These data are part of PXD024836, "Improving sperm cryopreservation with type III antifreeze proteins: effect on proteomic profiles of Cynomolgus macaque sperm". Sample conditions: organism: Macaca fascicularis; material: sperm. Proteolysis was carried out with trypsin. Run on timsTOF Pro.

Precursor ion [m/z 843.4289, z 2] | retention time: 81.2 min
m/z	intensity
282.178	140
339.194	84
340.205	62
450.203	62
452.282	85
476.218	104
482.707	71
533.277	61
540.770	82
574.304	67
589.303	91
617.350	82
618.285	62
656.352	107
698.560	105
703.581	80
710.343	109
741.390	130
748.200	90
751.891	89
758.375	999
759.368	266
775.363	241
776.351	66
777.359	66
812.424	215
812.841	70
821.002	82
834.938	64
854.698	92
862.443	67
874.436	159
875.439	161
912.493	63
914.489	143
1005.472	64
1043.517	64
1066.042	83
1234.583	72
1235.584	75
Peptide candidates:
#1 GLPAITQMVGELWDR 99%
PTMs: none | Elemental formula: C75H120N20O22S | Monoisotopic mass: 1684.8607 Da | Precursor error: -10.3 ppm | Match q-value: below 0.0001
Identified fragments: y3 (476.218); y4 (589.303); y6 (775.363); y7 (874.436); y8 (1005.472); y10 (1234.583); y13++ (758.375); b5 (452.282); b8 (812.424); int LPA (282.178); y7 isotope (875.439); y10 isotope (1235.584)